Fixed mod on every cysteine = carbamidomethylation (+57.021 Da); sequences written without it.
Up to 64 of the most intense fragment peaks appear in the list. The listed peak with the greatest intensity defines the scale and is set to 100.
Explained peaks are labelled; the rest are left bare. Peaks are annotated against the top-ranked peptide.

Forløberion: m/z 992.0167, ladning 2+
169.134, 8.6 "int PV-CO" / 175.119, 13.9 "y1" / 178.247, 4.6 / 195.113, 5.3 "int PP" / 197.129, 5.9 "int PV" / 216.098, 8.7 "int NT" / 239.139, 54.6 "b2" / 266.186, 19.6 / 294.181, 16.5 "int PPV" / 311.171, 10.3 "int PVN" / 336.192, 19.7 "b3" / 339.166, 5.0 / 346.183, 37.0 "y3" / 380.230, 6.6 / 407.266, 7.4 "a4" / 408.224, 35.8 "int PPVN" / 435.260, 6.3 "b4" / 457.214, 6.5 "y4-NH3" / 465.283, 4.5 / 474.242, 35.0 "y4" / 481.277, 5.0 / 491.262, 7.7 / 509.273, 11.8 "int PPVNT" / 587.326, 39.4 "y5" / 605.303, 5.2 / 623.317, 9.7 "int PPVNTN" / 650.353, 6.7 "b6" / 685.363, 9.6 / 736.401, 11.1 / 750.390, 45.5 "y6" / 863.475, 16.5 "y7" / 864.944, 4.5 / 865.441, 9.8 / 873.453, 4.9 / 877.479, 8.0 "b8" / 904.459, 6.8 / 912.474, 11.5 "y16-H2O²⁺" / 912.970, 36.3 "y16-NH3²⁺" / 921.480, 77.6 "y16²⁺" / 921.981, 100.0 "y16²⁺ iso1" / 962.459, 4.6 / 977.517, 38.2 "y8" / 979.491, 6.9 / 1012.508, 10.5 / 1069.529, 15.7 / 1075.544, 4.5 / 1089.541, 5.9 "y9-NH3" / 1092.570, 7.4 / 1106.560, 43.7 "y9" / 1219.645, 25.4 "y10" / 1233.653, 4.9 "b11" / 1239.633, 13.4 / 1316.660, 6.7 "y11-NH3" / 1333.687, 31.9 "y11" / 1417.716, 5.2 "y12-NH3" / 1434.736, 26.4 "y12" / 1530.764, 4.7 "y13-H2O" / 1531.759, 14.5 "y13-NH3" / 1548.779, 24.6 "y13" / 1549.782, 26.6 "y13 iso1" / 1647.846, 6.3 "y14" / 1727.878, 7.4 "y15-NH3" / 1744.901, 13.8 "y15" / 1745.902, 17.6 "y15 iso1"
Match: [Formyl]-IPPVNTNLENLYLQGNR (moderate, 80%) / something unlisted (very weak, 20%)
Neutral mass: 1982.019 Da

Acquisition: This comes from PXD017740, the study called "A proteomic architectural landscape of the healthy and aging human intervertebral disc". Source organism: Homo sapiens. Sample conditions: material: intervertebral disc; extract: 4M guanidine hydrochloride extract, tryptic peptides; fraction: high pH reversed-phase fraction 2. Digested with trypsin. Mass spectrometer: Orbitrap Fusion Lumos. Fragmentation method: HCD.